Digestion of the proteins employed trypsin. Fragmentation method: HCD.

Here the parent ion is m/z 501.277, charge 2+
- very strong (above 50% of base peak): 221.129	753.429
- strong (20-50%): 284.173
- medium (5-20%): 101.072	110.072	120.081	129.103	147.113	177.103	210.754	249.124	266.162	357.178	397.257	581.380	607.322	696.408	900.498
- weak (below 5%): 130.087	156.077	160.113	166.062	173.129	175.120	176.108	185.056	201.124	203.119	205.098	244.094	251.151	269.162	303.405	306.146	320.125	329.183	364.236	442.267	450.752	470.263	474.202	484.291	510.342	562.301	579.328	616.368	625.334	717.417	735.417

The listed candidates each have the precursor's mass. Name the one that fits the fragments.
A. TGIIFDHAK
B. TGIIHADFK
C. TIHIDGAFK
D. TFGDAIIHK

TFGDAIIHK, listed as D. b and y ions matched to peaks: 3 for A, 3 for B, 3 for C and 11 for D.

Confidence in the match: 0.99
Assignments: 110.07 [imm H], 120.08 [imm F], 129.10 [y1-18], 130.09 [y1-17], 147.11 [y1], 177.10 [FG-28 internal], 205.10 [FG internal], 221.13 [a2], 244.09 [GDA internal], 249.12 [b2], 251.15 [IH internal], 266.16 [y2-18], 284.17 [y2], 306.15 [b3], 320.13 [FGD internal], 357.18 [GDAI internal], 364.24 [IIH internal], 397.26 [y3], 450.75 [y8^2+], 474.20 [b5-18], 510.34 [y4], 581.38 [y5], 696.41 [y6], 735.42 [y7-18], 753.43 [y7], 900.50 [y8]